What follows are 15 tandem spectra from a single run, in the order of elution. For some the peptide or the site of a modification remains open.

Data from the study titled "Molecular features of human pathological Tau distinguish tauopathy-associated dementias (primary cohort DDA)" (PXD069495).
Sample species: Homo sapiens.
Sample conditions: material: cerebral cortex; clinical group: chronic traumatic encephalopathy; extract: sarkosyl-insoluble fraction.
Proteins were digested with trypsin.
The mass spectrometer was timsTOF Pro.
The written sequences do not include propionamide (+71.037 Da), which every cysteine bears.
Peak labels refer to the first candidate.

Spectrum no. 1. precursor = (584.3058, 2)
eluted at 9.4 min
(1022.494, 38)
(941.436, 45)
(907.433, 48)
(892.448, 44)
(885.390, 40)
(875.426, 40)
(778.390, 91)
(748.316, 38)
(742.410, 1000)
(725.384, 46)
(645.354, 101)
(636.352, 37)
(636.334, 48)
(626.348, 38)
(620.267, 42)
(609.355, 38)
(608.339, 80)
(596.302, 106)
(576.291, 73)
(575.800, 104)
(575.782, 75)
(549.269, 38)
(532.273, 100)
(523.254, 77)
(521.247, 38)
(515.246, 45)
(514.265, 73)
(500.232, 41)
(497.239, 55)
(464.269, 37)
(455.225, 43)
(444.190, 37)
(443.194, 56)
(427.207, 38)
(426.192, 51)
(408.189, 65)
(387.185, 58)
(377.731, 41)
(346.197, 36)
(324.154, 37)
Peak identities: {"y3-17": 387.185, "b4-18": 408.189, "b4": 426.192, "y8(2+)": 464.269, "y4-18": 514.265, "y4-17": 515.246, "b5": 523.254, "y4": 532.273, "precursor-17(2+)": 575.782, "int. PLQQE": 596.302, "a6": 608.339, "b6": 636.334, "y5": 645.354, "y6-17": 725.384, "y6": 742.410, "b8-17": 875.426, "b8": 892.448}
Ranked matches:
1) (pyro)-EEGKPLQQEK	75%

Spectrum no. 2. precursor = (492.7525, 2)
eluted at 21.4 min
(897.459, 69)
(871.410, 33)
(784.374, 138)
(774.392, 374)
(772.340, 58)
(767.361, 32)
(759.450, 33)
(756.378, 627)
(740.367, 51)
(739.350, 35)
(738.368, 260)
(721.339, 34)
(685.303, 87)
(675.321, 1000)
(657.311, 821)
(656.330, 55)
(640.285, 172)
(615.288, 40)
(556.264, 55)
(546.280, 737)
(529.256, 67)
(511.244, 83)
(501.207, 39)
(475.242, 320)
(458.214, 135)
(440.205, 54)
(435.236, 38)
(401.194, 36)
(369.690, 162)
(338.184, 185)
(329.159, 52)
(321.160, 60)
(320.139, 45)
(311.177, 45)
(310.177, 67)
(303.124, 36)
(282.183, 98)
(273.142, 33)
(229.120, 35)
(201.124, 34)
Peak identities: {"a2": 201.124, "b2": 229.120, "b3-18": 310.177, "y2-17": 321.160, "y5(2+)": 329.159, "y2": 338.184, "y6-18(2+)": 369.690, "y7(2+)": 435.236, "y3-17": 458.214, "y3": 475.242, "y4-17": 529.256, "y4": 546.280, "y5-17": 640.285, "y5": 657.311, "y6-18": 738.368, "y6-17": 739.350, "y6": 756.378}
Ranked matches:
1) DIVE(-h2o)AHYR	90%
Chemical formula: C44H65N13O13 | Calculated mass: 983.4825 Da | Precursor error: +8.1 ppm | Bonds covered: 6 of 7 | Protein: Glutamine synthetase (GLUL, P15104) | Residues the ladder does not order: Y7-R8

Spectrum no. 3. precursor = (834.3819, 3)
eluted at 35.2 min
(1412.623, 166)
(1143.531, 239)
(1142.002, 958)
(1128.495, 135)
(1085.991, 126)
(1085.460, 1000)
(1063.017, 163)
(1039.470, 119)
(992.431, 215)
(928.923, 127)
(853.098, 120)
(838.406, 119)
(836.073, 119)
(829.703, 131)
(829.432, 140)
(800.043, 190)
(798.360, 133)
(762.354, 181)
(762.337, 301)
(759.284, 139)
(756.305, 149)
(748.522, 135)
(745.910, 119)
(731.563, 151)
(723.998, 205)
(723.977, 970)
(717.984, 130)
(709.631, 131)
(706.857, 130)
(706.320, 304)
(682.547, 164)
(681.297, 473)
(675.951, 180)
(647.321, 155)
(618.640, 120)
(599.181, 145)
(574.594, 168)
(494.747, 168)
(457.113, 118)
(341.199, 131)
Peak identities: {"y6": 647.321, "b13(2+)": 706.320, "y7": 762.354, "b15(2+)": 798.360, "b19(2+)": 992.431, "b21(2+)": 1085.460, "b22(2+)": 1142.002}
Ranked matches:
1) AHHPTSQHGDLETPSSGDEGEILS	90%
Chemical formula: C103H157N31O42 | Calculated mass: 2500.1102 Da | Precursor error: +5.4 ppm | Bonds covered: 7 of 23 | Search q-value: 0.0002 | Protein: Neurocan core protein (NCAN, O14594) | Specificity: one end was not made by the enzyme | Residues the ladder does not order: A1-T13, P14-S15, S16-G17, G20-E21, L23-S24

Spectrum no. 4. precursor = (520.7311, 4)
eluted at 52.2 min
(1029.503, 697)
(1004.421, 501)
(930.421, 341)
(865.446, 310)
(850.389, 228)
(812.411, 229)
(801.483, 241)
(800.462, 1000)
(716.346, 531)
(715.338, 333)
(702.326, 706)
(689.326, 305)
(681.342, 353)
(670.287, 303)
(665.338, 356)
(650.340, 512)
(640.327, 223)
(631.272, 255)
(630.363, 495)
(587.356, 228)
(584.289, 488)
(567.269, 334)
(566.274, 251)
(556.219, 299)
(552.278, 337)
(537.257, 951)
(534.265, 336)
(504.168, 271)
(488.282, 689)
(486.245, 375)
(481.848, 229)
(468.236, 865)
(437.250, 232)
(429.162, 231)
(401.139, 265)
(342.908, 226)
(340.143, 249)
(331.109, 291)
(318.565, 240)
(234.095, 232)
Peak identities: {"y3-18": 468.236, "y3": 486.245, "y10(2+)": 640.327, "y5": 702.326, "y7": 930.421, "y8": 1029.503}
Ranked matches:
1) SCCDYSLHVDISEW(ox)HK	30%
2) SCCDYSLHVDISEWH(ox)K	10%

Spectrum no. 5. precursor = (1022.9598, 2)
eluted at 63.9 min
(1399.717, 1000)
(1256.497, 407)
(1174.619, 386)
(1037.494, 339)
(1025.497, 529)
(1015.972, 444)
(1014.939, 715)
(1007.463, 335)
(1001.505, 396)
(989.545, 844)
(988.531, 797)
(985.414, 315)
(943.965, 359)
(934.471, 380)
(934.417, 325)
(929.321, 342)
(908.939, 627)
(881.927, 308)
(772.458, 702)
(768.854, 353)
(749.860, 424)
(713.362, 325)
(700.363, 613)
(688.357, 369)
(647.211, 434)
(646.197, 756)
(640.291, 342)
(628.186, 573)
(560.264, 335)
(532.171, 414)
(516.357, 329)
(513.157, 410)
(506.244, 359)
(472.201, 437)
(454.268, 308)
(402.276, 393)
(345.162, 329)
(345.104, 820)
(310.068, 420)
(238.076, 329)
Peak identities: {"int. NN(deam)D": 345.104, "y4": 402.276, "b5-18": 513.157, "b6-18": 628.186, "b6": 646.197, "y12(2+)": 700.363, "y7": 772.458, "y9": 988.531, "y10": 1174.619, "y12": 1399.717}
Ranked matches:
1) DDANN(deam)DPQWSEEQLIAAK	45%
2) DDAN(deam)NDPQWSEEQLIAAK	40%
Protein: Bifunctional phosphoribosylaminoimidazole carboxylase/phosphoribosylaminoimidazole succinocarboxamide synthetase (PAICS, P22234)

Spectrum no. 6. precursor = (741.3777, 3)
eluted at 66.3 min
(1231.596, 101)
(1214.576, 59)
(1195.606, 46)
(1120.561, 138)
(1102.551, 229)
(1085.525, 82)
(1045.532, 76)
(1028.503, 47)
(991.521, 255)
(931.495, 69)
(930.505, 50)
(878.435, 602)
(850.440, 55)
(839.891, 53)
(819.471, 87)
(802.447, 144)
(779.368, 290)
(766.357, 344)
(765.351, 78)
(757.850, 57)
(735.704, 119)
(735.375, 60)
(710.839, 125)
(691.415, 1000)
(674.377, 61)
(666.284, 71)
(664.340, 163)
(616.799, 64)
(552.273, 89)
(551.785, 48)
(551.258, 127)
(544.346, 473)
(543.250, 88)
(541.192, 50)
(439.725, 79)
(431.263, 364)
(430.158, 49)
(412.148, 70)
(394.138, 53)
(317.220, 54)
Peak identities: {"y7(2+)": 439.725, "precursor-18(3+)": 735.375, "precursor-17(3+)": 735.704, "y6": 779.368, "y7": 878.435, "y8": 991.521, "b10-17": 1214.576, "b10": 1231.596}
Ranked matches:
1) (+26)-FITDNTVEERIVERAEM(ox)K	35%

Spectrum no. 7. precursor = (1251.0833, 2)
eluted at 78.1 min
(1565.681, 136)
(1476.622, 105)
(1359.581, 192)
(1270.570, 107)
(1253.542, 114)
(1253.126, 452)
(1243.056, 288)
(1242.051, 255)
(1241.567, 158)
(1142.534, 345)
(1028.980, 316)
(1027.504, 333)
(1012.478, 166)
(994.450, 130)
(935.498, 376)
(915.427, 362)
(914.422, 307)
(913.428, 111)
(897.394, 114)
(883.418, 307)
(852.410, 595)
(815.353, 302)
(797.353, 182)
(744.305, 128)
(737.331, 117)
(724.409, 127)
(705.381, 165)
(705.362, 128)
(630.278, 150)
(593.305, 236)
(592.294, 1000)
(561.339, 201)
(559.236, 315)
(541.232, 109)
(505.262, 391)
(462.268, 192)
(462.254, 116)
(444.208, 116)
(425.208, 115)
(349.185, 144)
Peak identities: {"y3": 349.185, "b4": 444.208, "y4": 462.268, "y5": 561.339, "y6": 724.409, "b8": 883.418, "y17-18(2+)": 914.422, "y8": 935.498, "b9": 994.450}
Ranked matches:
1) TDLNPDNLQ(-nh3)GGDDLDPNYVLSSR	35%

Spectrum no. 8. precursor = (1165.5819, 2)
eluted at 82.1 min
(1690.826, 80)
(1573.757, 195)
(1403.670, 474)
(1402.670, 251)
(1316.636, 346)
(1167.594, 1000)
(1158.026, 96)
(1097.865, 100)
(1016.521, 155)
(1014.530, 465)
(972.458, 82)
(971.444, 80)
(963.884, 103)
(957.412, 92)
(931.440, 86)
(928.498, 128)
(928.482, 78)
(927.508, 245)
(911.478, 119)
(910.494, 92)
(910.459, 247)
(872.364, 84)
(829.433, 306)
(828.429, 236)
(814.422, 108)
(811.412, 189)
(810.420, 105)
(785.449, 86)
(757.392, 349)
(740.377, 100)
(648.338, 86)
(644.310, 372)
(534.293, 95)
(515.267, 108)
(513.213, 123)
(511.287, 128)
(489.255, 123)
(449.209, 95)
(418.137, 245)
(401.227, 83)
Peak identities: no ion series assigned
Ranked matches: no peptide assigned

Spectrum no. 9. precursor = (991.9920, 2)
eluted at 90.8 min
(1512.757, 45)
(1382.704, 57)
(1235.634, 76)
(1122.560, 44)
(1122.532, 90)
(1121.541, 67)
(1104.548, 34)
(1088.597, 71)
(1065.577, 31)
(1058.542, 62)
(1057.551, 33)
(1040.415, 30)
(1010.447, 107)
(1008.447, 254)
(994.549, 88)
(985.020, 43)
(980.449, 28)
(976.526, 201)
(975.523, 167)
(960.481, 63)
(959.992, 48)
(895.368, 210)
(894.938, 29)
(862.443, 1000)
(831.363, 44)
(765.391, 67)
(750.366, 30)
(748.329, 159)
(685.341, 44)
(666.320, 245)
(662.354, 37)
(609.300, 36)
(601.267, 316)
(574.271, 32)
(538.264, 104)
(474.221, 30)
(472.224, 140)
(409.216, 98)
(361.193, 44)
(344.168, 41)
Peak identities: {"b3": 344.168, "y3": 409.216, "b4": 472.224, "y4": 538.264, "b5": 601.267, "y5": 609.300, "y6": 666.320, "b6": 748.329, "y7": 765.391, "y8": 862.443, "b7": 895.368, "precursor-64(2+)": 959.992, "y9": 975.523, "y9 M+1": 976.526, "b8": 1008.447, "y10": 1088.597, "b9": 1121.541, "y11": 1235.634, "y12": 1382.704}
Ranked matches:
1) (fo)-LAMQEFM(ox)ILPVGAESFR	90%
Chemical formula: C89H139N21O26S2 | Calculated mass: 1981.9642 Da | Precursor error: +2.7 ppm | Bonds covered: 12 of 16 | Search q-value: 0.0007 | Protein: Gamma-enolase (ENO2, P09104) | Residues the ladder does not order: L1-M3, S15-R17

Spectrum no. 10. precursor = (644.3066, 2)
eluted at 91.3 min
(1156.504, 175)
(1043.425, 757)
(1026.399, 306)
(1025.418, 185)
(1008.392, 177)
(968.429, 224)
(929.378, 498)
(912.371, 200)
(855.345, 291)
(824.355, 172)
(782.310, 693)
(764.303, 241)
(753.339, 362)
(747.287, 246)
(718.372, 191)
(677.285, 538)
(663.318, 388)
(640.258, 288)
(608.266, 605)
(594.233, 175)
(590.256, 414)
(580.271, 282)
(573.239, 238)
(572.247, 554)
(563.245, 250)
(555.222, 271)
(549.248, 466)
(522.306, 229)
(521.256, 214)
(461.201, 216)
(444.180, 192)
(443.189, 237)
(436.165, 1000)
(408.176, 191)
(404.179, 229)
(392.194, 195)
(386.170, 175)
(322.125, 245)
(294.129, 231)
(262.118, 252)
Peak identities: {"int. FN": 262.118, "b4-18": 386.170, "b4": 404.179, "int. CFN": 436.165, "b5-18": 443.189, "b5": 461.201, "int. CFNI": 549.248, "a6": 580.271, "b6-18": 590.256, "b6": 608.266, "y5-17": 663.318, "b7-18": 764.303, "b7": 782.310, "b8": 929.378, "b9-18": 1025.418, "b9-17": 1026.399, "b9": 1043.425, "b10": 1156.504}
Ranked matches:
1) STSQGFCFNIL	99%
Chemical formula: C57H86N14O18S | Calculated mass: 1286.5965 Da | Precursor error: +1.6 ppm | Bonds covered: 7 of 10 | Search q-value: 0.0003 | Protein: Septin-11 (SEPTIN11, Q9NVA2) | Specificity: one end was not made by the enzyme | Residues the ladder does not order: S1-Q4

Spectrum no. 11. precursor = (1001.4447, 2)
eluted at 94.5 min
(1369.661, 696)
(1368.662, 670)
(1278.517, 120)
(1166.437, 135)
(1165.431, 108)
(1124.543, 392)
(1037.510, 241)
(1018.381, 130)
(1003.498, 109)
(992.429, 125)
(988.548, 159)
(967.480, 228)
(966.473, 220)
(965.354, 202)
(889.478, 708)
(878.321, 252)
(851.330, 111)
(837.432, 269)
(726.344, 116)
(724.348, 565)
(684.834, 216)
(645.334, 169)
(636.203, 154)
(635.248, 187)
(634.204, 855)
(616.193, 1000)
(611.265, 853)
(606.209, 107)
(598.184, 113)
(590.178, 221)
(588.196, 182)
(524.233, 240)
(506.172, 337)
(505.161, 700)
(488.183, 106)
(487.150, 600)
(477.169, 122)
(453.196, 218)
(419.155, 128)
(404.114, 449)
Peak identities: {"b3": 404.114, "y3": 453.196, "b4-18": 487.150, "b4": 505.161, "y4": 524.233, "a5": 606.209, "y5": 611.265, "b5-18": 616.193, "b5": 634.204, "y12(2+)": 684.834, "y6": 724.348, "y7": 837.432, "b7": 878.321, "b8": 965.354, "y8": 966.473, "y8 M+1": 967.480, "precursor-18(2+)": 992.429, "b9-18": 1018.381, "y9": 1037.510, "y10": 1124.543, "b10": 1165.431, "b10 M+1": 1166.437, "b11": 1278.517, "y12": 1368.662, "y12 M+1": 1369.661}
Ranked matches:
1) (fo)-MEDTEPFSAELLSAMM(ox)R	55%
2) (fo)-MEDTEPFSAELLSAM(ox)MR	35%
Protein: Guanine nucleotide-binding protein G(o) subunit alpha (GNAO1, P09471)

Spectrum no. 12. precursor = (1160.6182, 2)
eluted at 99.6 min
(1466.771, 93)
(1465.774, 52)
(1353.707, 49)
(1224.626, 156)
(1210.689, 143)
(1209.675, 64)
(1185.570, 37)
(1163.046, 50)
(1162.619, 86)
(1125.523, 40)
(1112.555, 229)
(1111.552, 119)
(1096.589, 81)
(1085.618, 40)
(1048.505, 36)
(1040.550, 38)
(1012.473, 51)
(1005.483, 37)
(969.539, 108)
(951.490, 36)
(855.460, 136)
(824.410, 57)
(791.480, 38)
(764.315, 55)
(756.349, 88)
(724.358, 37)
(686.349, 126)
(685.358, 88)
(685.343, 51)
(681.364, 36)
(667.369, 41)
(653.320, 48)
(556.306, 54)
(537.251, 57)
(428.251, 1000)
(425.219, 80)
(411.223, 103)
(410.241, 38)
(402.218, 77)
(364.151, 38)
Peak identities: {"y4-18": 410.241, "y4-17": 411.223, "y4": 428.251, "y6": 556.306, "y7": 685.358, "b6": 756.349, "y9": 855.460, "b9": 1012.473, "y11": 1096.589, "b10": 1111.552, "y12": 1209.675, "b11": 1224.626, "b13": 1465.774}
Ranked matches:
1) CLPLEEGQAVLQLGIEGAPQAL	90%
Chemical formula: C102H170N26O33S | Calculated mass: 2319.2144 Da | Precursor error: +3.2 ppm | Bonds covered: 8 of 21 | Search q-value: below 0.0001 | Protein: Protein-tyrosine kinase 2-beta (PTK2B, Q14289) | Specificity: one end was not made by the enzyme | Residues the ladder does not order: C1-E6, G7-A9, Q12-L13, G14-I15, G17-A18, P19-L22

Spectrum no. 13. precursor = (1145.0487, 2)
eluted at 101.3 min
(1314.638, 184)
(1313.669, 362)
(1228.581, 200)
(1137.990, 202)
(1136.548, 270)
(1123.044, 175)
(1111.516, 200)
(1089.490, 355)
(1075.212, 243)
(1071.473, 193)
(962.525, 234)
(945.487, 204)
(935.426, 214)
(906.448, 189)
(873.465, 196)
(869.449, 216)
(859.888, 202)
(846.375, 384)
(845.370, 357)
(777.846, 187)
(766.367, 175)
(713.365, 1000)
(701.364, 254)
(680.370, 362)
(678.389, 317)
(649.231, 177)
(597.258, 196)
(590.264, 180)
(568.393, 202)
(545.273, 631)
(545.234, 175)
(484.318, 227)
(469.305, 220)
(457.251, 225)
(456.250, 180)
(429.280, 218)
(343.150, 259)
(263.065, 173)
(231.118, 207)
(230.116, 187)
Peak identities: {"y2": 230.116, "b4": 456.250, "y6": 680.370, "b7": 845.370, "b7 M+1": 846.375, "b9-18": 1071.473, "b9": 1089.490, "precursor-17(2+)": 1136.548, "y12": 1313.669}
Ranked matches:
1) DVLQEMEMLNAFSTTIHVPN	50%

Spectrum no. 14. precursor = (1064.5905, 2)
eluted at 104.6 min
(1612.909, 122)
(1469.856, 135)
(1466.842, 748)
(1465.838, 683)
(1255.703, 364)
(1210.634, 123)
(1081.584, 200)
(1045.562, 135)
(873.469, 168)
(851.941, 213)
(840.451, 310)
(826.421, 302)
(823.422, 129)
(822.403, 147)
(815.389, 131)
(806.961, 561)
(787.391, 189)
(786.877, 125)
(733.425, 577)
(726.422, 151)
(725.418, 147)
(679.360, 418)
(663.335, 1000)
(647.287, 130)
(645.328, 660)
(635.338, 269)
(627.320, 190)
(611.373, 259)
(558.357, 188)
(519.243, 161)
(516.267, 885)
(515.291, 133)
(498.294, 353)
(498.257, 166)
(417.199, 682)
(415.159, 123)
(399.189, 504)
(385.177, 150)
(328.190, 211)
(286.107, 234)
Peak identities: {"b3-18": 286.107, "b4-18": 399.189, "b4": 417.199, "b5-18": 498.257, "b5": 516.267, "y6": 558.357, "a6": 635.338, "b6-18": 645.328, "b6": 663.335, "y14(2+)": 733.425, "y15(2+)": 806.961, "b8": 873.469, "y10": 1045.562, "y12": 1255.703, "y14": 1465.838, "y14 M+1": 1466.842, "y15": 1612.909}
Ranked matches:
1) N(deam)STIVFPLPIDMLQGIIGAK	90%
Chemical formula: C98H162N22O28S | Calculated mass: 2127.1650 Da | Precursor error: +0.7 ppm | Bonds covered: 6 of 19 | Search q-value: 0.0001 | Protein: Stomatin (STOM, P27105) | Residues the ladder does not order: N1-I4, P7-L8, P9-I10, D11-Q14, G15-K20

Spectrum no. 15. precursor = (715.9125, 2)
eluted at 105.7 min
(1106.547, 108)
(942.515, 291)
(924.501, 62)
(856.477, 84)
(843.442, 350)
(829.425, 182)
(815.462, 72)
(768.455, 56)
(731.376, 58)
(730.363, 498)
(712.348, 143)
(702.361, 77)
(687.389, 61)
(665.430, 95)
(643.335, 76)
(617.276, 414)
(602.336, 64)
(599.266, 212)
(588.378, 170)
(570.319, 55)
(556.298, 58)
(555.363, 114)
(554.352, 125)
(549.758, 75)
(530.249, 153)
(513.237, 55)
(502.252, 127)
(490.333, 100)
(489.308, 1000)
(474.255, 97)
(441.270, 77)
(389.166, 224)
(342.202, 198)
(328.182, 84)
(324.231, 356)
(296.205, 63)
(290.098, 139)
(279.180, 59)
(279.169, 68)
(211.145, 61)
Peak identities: {"int. PI": 211.145, "y2": 279.169, "b3": 290.098, "int. PIL": 324.231, "int. LDI": 342.202, "b4": 389.166, "int. VLDI": 441.270, "a5": 474.255, "y4": 489.308, "b5": 502.252, "y5": 588.378, "b6-18": 599.266, "b6": 617.276, "b7-18": 712.348, "b7": 730.363, "b8": 843.442, "b9-18": 924.501, "b9": 942.515}
Ranked matches:
1) SSDVLDILVPILF	99%
Chemical formula: C68H111N13O20 | Calculated mass: 1429.8068 Da | Precursor error: +2.5 ppm | Bonds covered: 8 of 12 | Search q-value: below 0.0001 | Protein: Protein HID1 (HID1, Q8IV36) | Specificity: one end was not made by the enzyme | Residues the ladder does not order: S1-D3, P10-I11, L12-F13